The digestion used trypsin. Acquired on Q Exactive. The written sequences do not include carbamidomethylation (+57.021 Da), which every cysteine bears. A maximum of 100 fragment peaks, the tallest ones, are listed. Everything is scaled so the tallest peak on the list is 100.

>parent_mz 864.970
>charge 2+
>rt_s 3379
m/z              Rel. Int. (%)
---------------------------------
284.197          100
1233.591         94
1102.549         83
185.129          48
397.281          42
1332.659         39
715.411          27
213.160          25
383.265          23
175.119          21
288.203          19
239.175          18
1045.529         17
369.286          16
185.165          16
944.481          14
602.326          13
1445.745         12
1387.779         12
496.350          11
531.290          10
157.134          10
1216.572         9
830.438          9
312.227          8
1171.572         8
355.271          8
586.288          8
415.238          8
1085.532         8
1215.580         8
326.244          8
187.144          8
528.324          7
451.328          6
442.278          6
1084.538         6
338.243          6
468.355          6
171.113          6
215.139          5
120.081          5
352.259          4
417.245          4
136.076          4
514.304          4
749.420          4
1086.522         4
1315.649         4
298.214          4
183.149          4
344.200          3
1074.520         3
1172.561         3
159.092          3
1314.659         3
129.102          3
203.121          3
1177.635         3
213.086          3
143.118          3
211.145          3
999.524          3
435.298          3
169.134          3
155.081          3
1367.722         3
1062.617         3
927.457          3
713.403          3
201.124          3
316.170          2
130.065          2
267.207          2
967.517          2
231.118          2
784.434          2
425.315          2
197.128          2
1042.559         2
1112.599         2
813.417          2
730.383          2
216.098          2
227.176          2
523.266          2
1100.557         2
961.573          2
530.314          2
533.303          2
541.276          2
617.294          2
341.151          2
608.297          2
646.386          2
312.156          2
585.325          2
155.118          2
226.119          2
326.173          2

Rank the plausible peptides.
LAVLVMGTNDLANELR
Conf.: 99%

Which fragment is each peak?
| m/z | ion |
|---|---|
| 143.118 | internal AV-CO |
| 157.134 | a2 |
| 171.113 | internal AV |
| 175.119 | y1 |
| 185.129 | b2 |
| 185.165 | internal VL-CO |
| 203.121 | internal VM-CO |
| 213.160 | internal VL |
| 216.098 | internal TN |
| 231.118 | internal VM |
| 284.197 | b3 |
| 288.203 | y2 |
| 312.227 | internal VLV |
| 344.200 | internal LVM |
| 369.286 | a4 |
| 383.265 | internal AVLV |
| 397.281 | b4 |
| 417.245 | y3 |
| 468.355 | a5 |
| 496.350 | b5 |
| 523.266 | y9++ |
| 531.290 | y4 |
| 602.326 | y5 |
| 608.297 | y11-H2O++ |
| 617.294 | y11++ |
| 715.411 | y6 |
| 813.417 | y7-NH3 |
| 830.438 | y7 |
| 927.457 | y8-NH3 |
| 944.481 | y8 |
| 1045.529 | y9 |
| 1084.538 | y10-H2O |
| 1085.532 | y10-NH3 |
| 1102.549 | y10 |
| 1215.580 | y11-H2O |
| 1216.572 | y11-NH3 |
| 1233.591 | y11 |
| 1314.659 | y12-H2O |
| 1332.659 | y12 |
| 1445.745 | y13 |

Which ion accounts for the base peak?
What appears at m/z 284.197 is b3, namely the first 3 residues (LAV), charge 1+.

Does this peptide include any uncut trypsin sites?
It has none.